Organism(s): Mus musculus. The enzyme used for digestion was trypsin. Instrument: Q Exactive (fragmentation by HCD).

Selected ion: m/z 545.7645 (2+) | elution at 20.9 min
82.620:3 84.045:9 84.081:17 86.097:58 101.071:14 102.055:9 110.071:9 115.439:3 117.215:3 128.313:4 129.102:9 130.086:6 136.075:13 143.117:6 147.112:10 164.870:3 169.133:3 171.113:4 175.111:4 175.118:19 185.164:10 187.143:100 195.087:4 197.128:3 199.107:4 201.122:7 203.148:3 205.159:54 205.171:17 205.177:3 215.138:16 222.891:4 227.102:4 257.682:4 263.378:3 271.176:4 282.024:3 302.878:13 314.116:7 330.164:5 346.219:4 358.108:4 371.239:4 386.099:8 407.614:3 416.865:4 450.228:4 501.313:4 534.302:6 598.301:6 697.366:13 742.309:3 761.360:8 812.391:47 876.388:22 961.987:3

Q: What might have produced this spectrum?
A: TLDYYM[Oxidation]LR - near certain

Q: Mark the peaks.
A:
86.097 → immonium L/I
136.075 → immonium Y
175.118 → y1
187.143 → a2
197.128 → b2-H2O
215.138 → b2
271.176 → y2-NH3
330.164 → b3
371.239 → y3-CH4SO
534.302 → y4-CH4SO
598.301 → y4
697.366 → y5-CH4SO
761.360 → y5
812.391 → y6-CH4SO
876.388 → y6

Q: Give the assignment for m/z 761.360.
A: m/z 761.360 is due to y5, that is, the last 5 residues (YYMLR), charge 1+.

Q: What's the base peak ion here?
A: At m/z 187.143: a2, corresponding to the first 2 residues (TL), charge 1+, minus CO.

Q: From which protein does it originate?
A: Talin-2 (Tln2, Q71LX4), residues 69 to 76.